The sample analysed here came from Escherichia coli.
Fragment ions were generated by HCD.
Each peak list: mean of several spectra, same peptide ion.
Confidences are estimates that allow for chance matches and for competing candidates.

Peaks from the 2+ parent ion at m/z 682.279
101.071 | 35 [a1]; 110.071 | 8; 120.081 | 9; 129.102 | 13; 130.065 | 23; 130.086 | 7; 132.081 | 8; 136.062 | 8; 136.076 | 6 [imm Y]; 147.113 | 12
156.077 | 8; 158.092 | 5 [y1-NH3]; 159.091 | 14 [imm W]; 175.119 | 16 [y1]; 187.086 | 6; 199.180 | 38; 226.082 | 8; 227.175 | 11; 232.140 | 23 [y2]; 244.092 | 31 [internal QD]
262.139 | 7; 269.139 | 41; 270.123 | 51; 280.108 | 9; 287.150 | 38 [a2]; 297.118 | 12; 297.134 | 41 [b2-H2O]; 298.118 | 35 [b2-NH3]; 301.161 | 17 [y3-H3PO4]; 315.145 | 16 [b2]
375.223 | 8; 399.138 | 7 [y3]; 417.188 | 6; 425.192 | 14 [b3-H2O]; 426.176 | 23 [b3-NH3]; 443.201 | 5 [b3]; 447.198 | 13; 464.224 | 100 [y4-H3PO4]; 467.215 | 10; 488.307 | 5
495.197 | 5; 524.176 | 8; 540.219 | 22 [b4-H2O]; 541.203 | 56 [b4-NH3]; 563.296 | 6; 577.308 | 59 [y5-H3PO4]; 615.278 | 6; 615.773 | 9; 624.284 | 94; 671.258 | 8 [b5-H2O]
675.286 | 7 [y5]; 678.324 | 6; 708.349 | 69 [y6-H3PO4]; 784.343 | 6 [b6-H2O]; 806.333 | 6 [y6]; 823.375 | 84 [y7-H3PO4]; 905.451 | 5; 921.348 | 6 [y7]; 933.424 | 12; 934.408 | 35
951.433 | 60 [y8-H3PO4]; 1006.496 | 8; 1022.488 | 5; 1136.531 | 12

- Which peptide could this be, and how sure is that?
  QWQDMIYS[Phospho]GR (confidence 0.99)

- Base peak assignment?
  Peak at m/z 464.224, assigned y4-H3PO4: the last 4 residues (YSGR), charge 1+ after loss of phosphoric acid.

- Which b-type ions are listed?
  b2 and b3.

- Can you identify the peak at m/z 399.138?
  The peak at m/z 399.138 is the ion y3, which here means the last 3 residues (SGR), charge 1+.

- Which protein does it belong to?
  Acetolactate synthase isozyme 3 large subunit (ilvI, P00893), residues 483 to 492.